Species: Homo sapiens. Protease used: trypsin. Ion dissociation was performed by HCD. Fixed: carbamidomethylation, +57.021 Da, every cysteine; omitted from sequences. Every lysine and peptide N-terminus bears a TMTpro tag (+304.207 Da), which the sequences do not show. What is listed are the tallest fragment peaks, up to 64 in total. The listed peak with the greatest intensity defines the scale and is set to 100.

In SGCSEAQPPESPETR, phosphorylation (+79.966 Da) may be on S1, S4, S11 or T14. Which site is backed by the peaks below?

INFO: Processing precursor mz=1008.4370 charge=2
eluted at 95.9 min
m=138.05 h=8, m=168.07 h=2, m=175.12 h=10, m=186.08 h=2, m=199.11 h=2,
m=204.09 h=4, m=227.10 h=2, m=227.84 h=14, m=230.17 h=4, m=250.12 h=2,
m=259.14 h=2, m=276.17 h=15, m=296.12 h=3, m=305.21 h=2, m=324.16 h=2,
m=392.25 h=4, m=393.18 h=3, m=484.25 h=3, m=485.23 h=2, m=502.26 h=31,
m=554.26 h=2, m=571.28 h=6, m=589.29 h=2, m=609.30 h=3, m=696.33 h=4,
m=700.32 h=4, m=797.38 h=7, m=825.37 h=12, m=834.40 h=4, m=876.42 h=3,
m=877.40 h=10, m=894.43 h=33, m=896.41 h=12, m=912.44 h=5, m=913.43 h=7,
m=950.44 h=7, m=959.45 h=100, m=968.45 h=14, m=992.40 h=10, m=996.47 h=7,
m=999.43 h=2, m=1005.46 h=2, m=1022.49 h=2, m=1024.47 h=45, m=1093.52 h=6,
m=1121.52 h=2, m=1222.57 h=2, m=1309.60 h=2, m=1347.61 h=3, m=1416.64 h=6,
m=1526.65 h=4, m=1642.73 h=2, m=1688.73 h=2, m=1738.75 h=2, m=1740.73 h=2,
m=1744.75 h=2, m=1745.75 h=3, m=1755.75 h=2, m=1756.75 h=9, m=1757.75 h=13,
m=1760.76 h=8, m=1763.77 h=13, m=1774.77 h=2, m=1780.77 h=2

Localization to S11 is in line with y2 at 276.17 and y4 at 502.26; localization to T14 is not. The evidence from b5 at 825.37, b6 at 896.41 and b7 at 1024.47 fits S11 and not S4. The observation of b5 at 825.37, b6 at 896.41 and b7 at 1024.47 is consistent with S11 and inconsistent with S1. Result: site S11, SGCSEAQPPES[+79.9663]PETR.

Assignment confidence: 99%
Peaks accounted for:
959.45 → precursor-H3PO4++
1024.47 → b7
894.43 → y8-H3PO4
502.26 → y4
276.17 → y2
896.41 → b6
825.37 → b5
175.12 → y1
992.40 → y8
797.38 → y7-H3PO4
996.47 → a7
571.28 → y5-H3PO4
1416.64 → b11-H3PO4
1093.52 → y10-H3PO4
392.25 → b1
1526.65 → y14-H3PO4
696.33 → b4
700.32 → y6-H3PO4
609.30 → b3
484.25 → y4-H2O
1347.61 → b10
1222.57 → y11-H3PO4
1309.60 → y12-H3PO4
305.21 → tag ion
259.14 → y2-NH3
999.43 → precursor-H2O++
485.23 → y4-NH3
199.11 → internal PE-CO
1121.52 → b8
1642.73 → b13-H3PO4
227.10 → internal PE
324.16 → internal PPE
1022.49 → y9-H3PO4